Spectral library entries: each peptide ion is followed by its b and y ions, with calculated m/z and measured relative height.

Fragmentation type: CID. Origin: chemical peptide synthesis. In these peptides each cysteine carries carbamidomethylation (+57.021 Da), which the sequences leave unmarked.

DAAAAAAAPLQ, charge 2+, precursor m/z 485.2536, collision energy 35
m/z 147.0764, i 12, ann y_1 / m/z 187.0713, i 3, ann b_2 / m/z 258.1085, i 10, ann b_3 /
m/z 260.1605, i 2, ann y_2 / m/z 329.1456, i 12, ann b_4 / m/z 357.2133, i 78, ann y_3 /
m/z 400.1827, i 34, ann b_5 / m/z 428.2504, i 97, ann y_4 / m/z 471.2198, i 54, ann b_6 /
m/z 499.2875, i 38, ann y_5 / m/z 542.2569, i 100, ann b_7 / m/z 570.3246, i 47, ann y_6 /
m/z 613.2940, i 78, ann b_8 / m/z 641.3617, i 20, ann y_7 / m/z 710.3468, i 2, ann b_9 /
m/z 712.3988, i 7, ann y_8 / m/z 783.4359, i 2, ann y_9 / m/z 823.4308, i 36, ann b_10

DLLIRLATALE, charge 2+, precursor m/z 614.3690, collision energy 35
m/z 229.1183, i 3, ann b_2 / m/z 261.1445, i 22, ann y_2 / m/z 332.1816, i 8, ann y_3 /
m/z 342.2024, i 8, ann b_3 / m/z 433.2293, i 42, ann y_4 / m/z 448.7818, i 3, ann b_8++ /
m/z 455.2864, i 5, ann b_4 / m/z 484.3004, i 44, ann b_9++ / m/z 500.3135, i 4, ann y_9++ /
m/z 504.2664, i 5, ann y_5 / m/z 540.8424, i 100, ann b_10++ / m/z 724.4716, i 6, ann b_6 /
m/z 773.4516, i 11, ann y_7 / m/z 795.5087, i 69, ann b_7 / m/z 886.5356, i 10, ann y_8 /
m/z 896.5564, i 23, ann b_8 / m/z 967.5935, i 59, ann b_9 / m/z 999.6197, i 4, ann y_9 /
m/z 1080.6776, i 20, ann b_10

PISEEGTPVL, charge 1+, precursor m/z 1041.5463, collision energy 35
m/z 328.2231, i 12, ann y_3 / m/z 427.2187, i 15, ann b_4 / m/z 486.2922, i 26, ann y_5 /
m/z 556.2613, i 47, ann b_5 / m/z 613.2828, i 12, ann b_6 / m/z 615.3348, i 3, ann y_6 /
m/z 714.3304, i 100, ann b_7 / m/z 744.3774, i 3, ann y_7 / m/z 811.3832, i 15, ann b_8 /
m/z 831.4094, i 15, ann y_8 / m/z 910.4517, i 97, ann b_9

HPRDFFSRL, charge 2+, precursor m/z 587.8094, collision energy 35
m/z 235.1190, i 7, ann b_2 / m/z 253.6271, i 4, ann b_4++ / m/z 261.6554, i 1, ann y_4++ /
m/z 288.2030, i 2, ann y_2 / m/z 327.1613, i 3, ann b_5++ / m/z 375.2350, i 4, ann y_3 /
m/z 391.2201, i 7, ann b_3 / m/z 392.7030, i 2, ann y_6++ / m/z 400.6956, i 5, ann b_6++ /
m/z 444.2116, i 2, ann b_7++ / m/z 470.7536, i 35, ann y_7++ / m/z 506.2470, i 51, ann b_4 /
m/z 519.2800, i 40, ann y_8++ / m/z 522.3035, i 100, ann y_4 / m/z 653.3154, i 4, ann b_5 /
m/z 669.3719, i 54, ann y_5 / m/z 784.3988, i 27, ann y_6 / m/z 800.3839, i 4, ann b_6 /
m/z 887.4158, i 3, ann b_7 / m/z 940.4999, i 3, ann y_7 / m/z 1037.5527, i 1, ann y_8

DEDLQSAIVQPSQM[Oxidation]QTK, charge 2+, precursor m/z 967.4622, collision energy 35
m/z 360.1038, i 2, ann b_3 / m/z 473.1878, i 2, ann b_4 / m/z 523.2545, i 2, ann y_4 /
m/z 601.2464, i 3, ann b_5 / m/z 688.2784, i 2, ann b_6 / m/z 731.3719, i 4, ann y_13++ /
m/z 738.3451, i 2, ann y_6 / m/z 759.3156, i 9, ann b_7 / m/z 787.9140, i 2, ann y_14++ /
m/z 835.3978, i 100, ann y_7 / m/z 845.4274, i 1, ann y_15++ / m/z 872.3996, i 30, ann b_8 /
m/z 971.4680, i 6, ann b_9 / m/z 1062.5248, i 34, ann y_9 / m/z 1099.5266, i 36, ann b_10 /
m/z 1175.6089, i 15, ann y_10 / m/z 1246.6460, i 4, ann y_11 / m/z 1333.6780, i 7, ann y_12 /
m/z 1411.6699, i 1, ann b_13

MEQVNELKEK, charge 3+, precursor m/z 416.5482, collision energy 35
m/z 147.1128, i 3, ann y_1 / m/z 259.1708, i 6, ann y_4++ / m/z 261.0904, i 25, ann b_2 /
m/z 276.1554, i 4, ann y_2 / m/z 380.7136, i 11, ann y_6++ / m/z 389.1489, i 7, ann b_3 /
m/z 404.2504, i 23, ann y_3 / m/z 430.2478, i 13, ann y_7++ / m/z 486.7446, i 15, ann b_8++ /
m/z 488.2173, i 2, ann b_4 / m/z 494.2771, i 79, ann y_8++ / m/z 517.3344, i 3, ann y_4 /
m/z 551.2659, i 11, ann b_9++ / m/z 558.7984, i 100, ann y_9++ / m/z 646.3770, i 2, ann y_5 /
m/z 731.3029, i 2, ann b_6 / m/z 760.4199, i 2, ann y_6 / m/z 844.3869, i 1, ann b_7

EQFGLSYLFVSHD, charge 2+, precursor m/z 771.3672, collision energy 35
m/z 258.1085, i 4, ann b_2 / m/z 271.1037, i 4, ann y_2 / m/z 358.1357, i 16, ann y_3 /
m/z 359.1819, i 4, ann y_6++ / m/z 405.1768, i 3, ann b_3 / m/z 457.2041, i 22, ann y_4 /
m/z 569.2824, i 4, ann y_10++ / m/z 575.2824, i 7, ann b_5 / m/z 604.2725, i 47, ann y_5 /
m/z 642.8166, i 12, ann y_11++ / m/z 662.3144, i 7, ann b_6 / m/z 704.8484, i 5, ann b_12++ /
m/z 706.8459, i 2, ann y_12++ / m/z 717.3566, i 30, ann y_6 / m/z 825.3777, i 3, ann b_7 /
m/z 880.4199, i 36, ann y_7 / m/z 938.4618, i 6, ann b_8 / m/z 967.4520, i 100, ann y_8 /
m/z 1080.5360, i 9, ann y_9 / m/z 1085.5303, i 6, ann b_9 / m/z 1137.5575, i 23, ann y_10 /
m/z 1184.5986, i 6, ann b_10 / m/z 1271.6306, i 2, ann b_11 / m/z 1284.6259, i 22, ann y_11

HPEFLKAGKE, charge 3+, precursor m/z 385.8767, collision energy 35
m/z 148.0604, i 6, ann y_1 / m/z 235.1190, i 6, ann b_2 / m/z 266.6581, i 4, ann y_5++ /
m/z 276.1554, i 1, ann y_2 / m/z 323.2001, i 2, ann y_6++ / m/z 333.1768, i 6, ann y_3 /
m/z 364.1616, i 5, ann b_3 / m/z 376.7081, i 8, ann b_6++ / m/z 396.7343, i 5, ann y_7++ /
m/z 404.2140, i 21, ann y_4 / m/z 412.2267, i 1, ann b_7++ / m/z 440.7374, i 2, ann b_8++ /
m/z 461.2556, i 3, ann y_8++ / m/z 504.7849, i 27, ann b_9++ / m/z 509.7820, i 100, ann y_9++ /
m/z 511.2299, i 9, ann b_4 / m/z 532.3090, i 9, ann y_5 / m/z 624.3140, i 11, ann b_5 /
m/z 645.3930, i 4, ann y_6 / m/z 792.4614, i 6, ann y_7

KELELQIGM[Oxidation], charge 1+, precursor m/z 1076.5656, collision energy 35
m/z 336.1588, i 2, ann y_3 / m/z 371.2289, i 5, ann b_3 / m/z 464.2173, i 6, ann y_4 /
m/z 500.2715, i 4, ann b_4 / m/z 577.3014, i 7, ann y_5 / m/z 613.3555, i 16, ann b_5 /
m/z 706.3440, i 6, ann y_6 / m/z 741.4141, i 28, ann b_6 / m/z 819.4280, i 7, ann y_7 /
m/z 854.4982, i 100, ann b_7 / m/z 911.5197, i 44, ann b_8 / m/z 948.4706, i 2, ann y_8

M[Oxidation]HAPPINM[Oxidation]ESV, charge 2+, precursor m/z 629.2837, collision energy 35
m/z 205.1183, i 5, ann y_2 / m/z 285.1016, i 8, ann b_2 / m/z 334.1609, i 6, ann y_3 /
m/z 356.1387, i 26, ann b_3 / m/z 389.1892, i 1, ann b_7++ / m/z 453.1915, i 3, ann b_4 /
m/z 462.7069, i 17, ann b_8++ / m/z 481.1963, i 9, ann y_4 / m/z 527.2283, i 36, ann b_9++ /
m/z 550.2442, i 1, ann b_5 / m/z 570.7443, i 100, ann b_10++ / m/z 595.2392, i 32, ann y_5 /
m/z 663.3283, i 47, ann b_6 / m/z 777.3712, i 18, ann b_7 / m/z 805.3760, i 5, ann y_7 /
m/z 902.4288, i 19, ann y_8 / m/z 924.4066, i 13, ann b_8 / m/z 973.4659, i 3, ann y_9 /
m/z 1053.4492, i 17, ann b_9